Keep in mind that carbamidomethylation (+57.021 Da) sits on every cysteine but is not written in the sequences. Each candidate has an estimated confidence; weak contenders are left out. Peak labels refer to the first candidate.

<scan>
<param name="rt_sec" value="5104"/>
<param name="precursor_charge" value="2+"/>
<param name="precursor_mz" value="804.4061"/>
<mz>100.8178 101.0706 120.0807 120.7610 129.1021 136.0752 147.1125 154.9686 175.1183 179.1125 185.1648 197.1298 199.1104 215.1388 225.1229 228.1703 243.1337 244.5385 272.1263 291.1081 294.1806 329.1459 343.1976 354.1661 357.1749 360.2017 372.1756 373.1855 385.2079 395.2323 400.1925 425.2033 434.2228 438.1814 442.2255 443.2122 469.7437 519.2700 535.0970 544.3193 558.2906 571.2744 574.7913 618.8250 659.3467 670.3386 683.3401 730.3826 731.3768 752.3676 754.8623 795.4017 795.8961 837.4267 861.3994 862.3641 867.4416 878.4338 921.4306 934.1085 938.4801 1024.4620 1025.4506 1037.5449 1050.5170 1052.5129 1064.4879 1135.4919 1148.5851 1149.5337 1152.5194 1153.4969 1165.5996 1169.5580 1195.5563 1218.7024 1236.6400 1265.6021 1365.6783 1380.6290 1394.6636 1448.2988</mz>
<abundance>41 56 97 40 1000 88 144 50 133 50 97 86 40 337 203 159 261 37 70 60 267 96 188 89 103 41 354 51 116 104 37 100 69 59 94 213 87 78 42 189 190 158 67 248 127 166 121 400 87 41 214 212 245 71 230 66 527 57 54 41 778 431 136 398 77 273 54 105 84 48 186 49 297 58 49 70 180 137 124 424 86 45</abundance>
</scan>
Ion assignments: imm(Q) (101.0706) | y(1) (175.1183) | a(2) (215.1388) | b(2)-H2O (225.1229) | b(2) (243.1337) | EAQ internal (329.1459) | b(3)-H2O (354.1661) | b(3) (372.1756) | b(4)-H2O (425.2033) | y(7) 2+ (434.2228) | LEAQ internal (442.2255) | b(4) (443.2122) | y(8) 2+ (469.7437) | y(9) 2+ (519.2700) | y(4) (544.3193) | b(5) (571.2744) | y(10)-NH3 2+ (574.7913) | y(11) 2+ (618.8250) | y(5) (659.3467) | b(6) (670.3386) | y(12) 2+ (683.3401) | y(6) (730.3826) | y(13)-NH3 2+ (731.3768) | precursor-H2O 2+ (795.4017) | precursor-NH3 2+ (795.8961) | b(8)-NH3 (861.3994) | y(7) (867.4416) | b(8) (878.4338) | y(8) (938.4801) | y(9) (1037.5449) | b(10) (1064.4879) | y(10)-NH3 (1148.5851) | y(10) (1165.5996) | y(11) (1236.6400) | y(12) (1365.6783)
Suggested sequence: (ac)-SLEAQVAHADQQLR
Probability: 0.99
Modified residues: acetylation on the N-terminus
Theoretical neutral mass: 1606.8063 Da
Mass error: -5.4 ppm
Intensity explained: 54%
Backbone bonds with an ion: 10 of 13
Source protein: Nuclear mitotic apparatus protein 1 (NUMA1, Q14980)
Location: 1682-1695
Organism: Homo sapiens
Neutral mass: 1606.798 Da
Another precursor seems to contribute: VKDLQYSTDYTFK, 2+, precursor 804.40. Ions: y(1) (147.1125) | b(2) (228.1703) | y(2) (294.1806) | b(3) (343.1976) | y(4) (558.2906) | y(8) (1024.4620) | y(9) (1152.5194) | y(10) (1265.6021) | y(11) (1380.6290)

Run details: Taxon: Homo sapiens. The protease used was trypsin. Fragmentation was done with HCD.